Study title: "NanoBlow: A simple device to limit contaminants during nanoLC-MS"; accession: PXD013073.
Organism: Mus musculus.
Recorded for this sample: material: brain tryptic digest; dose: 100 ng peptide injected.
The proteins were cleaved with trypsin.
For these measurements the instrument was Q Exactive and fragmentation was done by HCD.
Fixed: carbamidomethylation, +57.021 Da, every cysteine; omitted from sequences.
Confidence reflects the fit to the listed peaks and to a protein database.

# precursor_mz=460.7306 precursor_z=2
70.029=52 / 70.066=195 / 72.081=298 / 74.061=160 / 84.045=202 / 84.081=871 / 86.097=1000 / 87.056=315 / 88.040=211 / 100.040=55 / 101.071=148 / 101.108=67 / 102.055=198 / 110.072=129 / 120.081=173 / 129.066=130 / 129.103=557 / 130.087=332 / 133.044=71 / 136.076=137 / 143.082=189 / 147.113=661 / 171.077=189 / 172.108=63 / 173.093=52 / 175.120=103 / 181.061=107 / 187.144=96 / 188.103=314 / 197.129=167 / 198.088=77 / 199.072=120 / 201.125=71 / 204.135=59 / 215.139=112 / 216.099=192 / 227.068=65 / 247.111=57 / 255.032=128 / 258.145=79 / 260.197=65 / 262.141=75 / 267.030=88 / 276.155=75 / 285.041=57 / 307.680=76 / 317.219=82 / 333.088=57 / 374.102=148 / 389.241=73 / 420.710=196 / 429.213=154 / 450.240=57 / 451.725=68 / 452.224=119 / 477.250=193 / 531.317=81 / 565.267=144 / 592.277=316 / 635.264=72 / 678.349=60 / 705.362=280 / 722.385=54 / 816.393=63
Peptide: NTLDCGLK (prob. 99%)
Calculated monoisotopic mass: 919.4433 Da; Precursor error: +3.6 ppm; Matched intensity: 55%; Cleavages seen: 6 of 7; Organism: Mus musculus; Order not fixed by the main ion series: N1-T2
Annotated peaks: 74.06 = imm. T | 84.08 = imm. K-NH3 | 86.10 = imm. L/I | 87.06 = a1 | 88.04 = imm. D | 101.11 = imm. K | 129.10 = y1-H2O | 130.09 = y1-NH3 | 133.04 = imm. C(cam) | 147.11 = y1 | 188.10 = a2 | 198.09 = b2-H2O | 199.07 = b2-NH3 | 216.10 = b2 | 260.20 = y2 | 317.22 = y3 | 333.09 = int DCG | 451.73 = precursor-H2O++ | 477.25 = y4 | 592.28 = y5 | 705.36 = y6